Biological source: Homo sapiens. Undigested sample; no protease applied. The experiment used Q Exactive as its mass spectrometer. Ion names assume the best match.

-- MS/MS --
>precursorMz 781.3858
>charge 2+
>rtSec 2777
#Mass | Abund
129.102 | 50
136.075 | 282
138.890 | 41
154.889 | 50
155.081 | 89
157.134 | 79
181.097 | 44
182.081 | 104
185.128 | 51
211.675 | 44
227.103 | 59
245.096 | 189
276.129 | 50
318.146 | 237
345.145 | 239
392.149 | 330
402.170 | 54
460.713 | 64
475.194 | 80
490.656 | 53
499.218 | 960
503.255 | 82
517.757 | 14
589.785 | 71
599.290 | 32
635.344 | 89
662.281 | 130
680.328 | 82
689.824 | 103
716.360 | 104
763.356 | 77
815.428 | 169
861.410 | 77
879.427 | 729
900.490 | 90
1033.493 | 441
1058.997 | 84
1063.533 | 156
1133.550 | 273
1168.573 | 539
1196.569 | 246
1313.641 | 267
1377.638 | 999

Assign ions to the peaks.
182.08  y1 +Y
345.15  y2 +Y
402.17  y3 +G
499.22  y4 +P
662.28  y5 +Y
1133.55  y9
1377.64  y11 +PM(+15.99)
185.13  b2 +IA
900.49  b8
1313.64  y11-CH4SO
157.13  a2
155.08  int. PG
245.10  int. PM(+15.99)
318.15  int. YPG
716.36  int. PM(+15.99)TEKL
136.08  imm Y

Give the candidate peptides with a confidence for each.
{"IAPM(+15.99)TEKLYPGYY": "high"}

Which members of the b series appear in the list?
b2 and b8.

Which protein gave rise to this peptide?
Procollagen-lysine,2-oxoglutarate 5-dioxygenase 1 (PLOD1, Q02809), residues 620 to 632.

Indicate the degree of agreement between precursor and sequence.
m/z calculated: 781.3840. Resulting error: +2.3 ppm.

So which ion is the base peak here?
m/z 1377.638 corresponds to y11, i.e. the last 11 residues (PMTEKLYPGYY), charge 1+.